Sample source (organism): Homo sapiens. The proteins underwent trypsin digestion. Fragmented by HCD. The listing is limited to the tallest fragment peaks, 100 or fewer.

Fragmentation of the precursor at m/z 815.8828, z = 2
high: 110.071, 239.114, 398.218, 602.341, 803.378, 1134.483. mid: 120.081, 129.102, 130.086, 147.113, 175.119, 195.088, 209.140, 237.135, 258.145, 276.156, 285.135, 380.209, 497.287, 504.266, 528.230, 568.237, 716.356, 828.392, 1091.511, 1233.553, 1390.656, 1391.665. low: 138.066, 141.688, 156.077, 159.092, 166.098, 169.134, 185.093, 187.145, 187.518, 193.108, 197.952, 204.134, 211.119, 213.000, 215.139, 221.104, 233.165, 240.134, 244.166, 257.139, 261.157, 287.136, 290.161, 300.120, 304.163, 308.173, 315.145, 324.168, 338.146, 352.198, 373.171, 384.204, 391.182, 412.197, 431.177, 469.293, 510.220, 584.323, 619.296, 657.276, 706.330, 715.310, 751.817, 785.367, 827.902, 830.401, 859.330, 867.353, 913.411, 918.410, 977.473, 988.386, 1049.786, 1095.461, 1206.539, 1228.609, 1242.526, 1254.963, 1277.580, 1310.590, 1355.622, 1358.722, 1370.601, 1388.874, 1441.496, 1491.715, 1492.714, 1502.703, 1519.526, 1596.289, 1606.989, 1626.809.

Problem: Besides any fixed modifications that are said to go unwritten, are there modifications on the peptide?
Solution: Yes, as follows: deamidation on N12.

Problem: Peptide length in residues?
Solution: The peptide has 14 residues.

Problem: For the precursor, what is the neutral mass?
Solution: Result 1629.751 Da; calc: (m/z − 1.00728) × 2.

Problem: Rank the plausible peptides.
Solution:
1) LFHVSEDPSDLN(+0.98)EK: 99%

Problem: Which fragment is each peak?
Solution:
imm. H 110.071
b3 398.218
y7 803.378
y10 1134.483
internal HV-CO 209.140
internal HV 237.135
y2-H2O 258.145
y1-H2O 129.102
y11 1233.553
y1 147.113
y2 276.156
b3-H2O 380.209
b4 497.287
y4 504.266
y1-NH3 130.086
internal PSDLN(+0.98) 528.230
internal FH 285.135
b7 828.392
imm. F 120.081
y3 391.182
internal DPS 300.120
a2 233.165
y5 619.296
y8 918.410
internal FHV 384.204
y7-H2O 785.367
y6 706.330
internal PSDLN(+0.98)E 657.276
y12 1370.601
a4 469.293
b5 584.323
b12 1355.622
y3-H2O 373.171
internal VSED 431.177
internal HVS 324.168
b2 261.157
internal PS 185.093
internal FH-CO 257.139

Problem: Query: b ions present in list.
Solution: b2, b3, b4, b5, b7 and b12.